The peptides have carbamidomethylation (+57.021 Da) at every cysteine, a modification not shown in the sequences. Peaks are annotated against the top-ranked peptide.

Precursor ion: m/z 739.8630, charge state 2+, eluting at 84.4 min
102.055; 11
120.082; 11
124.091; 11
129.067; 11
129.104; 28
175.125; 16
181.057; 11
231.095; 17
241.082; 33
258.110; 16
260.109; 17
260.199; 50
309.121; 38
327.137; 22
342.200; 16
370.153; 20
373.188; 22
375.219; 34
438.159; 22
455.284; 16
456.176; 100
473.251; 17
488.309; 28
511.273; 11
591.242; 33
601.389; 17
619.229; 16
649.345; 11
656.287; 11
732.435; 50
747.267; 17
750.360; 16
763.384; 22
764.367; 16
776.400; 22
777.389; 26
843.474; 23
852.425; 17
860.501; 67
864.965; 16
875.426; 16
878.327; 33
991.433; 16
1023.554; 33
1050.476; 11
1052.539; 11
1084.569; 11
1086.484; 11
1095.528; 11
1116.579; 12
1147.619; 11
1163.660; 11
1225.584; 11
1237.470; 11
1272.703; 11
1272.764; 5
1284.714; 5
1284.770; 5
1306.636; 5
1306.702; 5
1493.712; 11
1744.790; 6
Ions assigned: 260.199 -> y2 +IK, 375.219 -> y3 +D, 488.309 -> y4 +L, 601.389 -> y5 +L, 732.435 -> y6 +M, 860.501 -> y7 +Q, 1023.554 -> y8 +Y, 456.176 -> b4, 619.229 -> b5 +Y, 878.327 -> b7 +QM, 991.433 -> b8 +L, 129.104 -> y1-H2O, 843.474 -> y7-NH3, 309.121 -> b3-H2O, 438.159 -> b4-H2O, 1086.484 -> b9-H2O, 591.242 -> a5, 258.110 -> internal QE, 260.109 -> internal QM, 342.200 -> internal LLD, 373.188 -> internal QML, 455.284 -> internal LLDI, 102.055 -> imm. E
Proposed peptide: (-17.03)-QSQEYQMLLDIK [99%]
Modified residues: cyclisation to pyroglutamate on the N-terminus | Molecular formula: C65H103N15O22S | Precursor mass error: -0.6 ppm | Bond coverage: 7 of 11 | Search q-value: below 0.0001 | Precursor neutral mass: 1477.711 Da

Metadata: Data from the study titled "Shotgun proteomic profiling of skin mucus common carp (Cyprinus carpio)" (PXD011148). Source organism: Cyprinus carpio. Recorded for this sample: material: skin mucus; treatment: non-exposed control; group: non-exposed control. The protease used was trypsin. The experiment used TripleTOF 5600 as its mass spectrometer.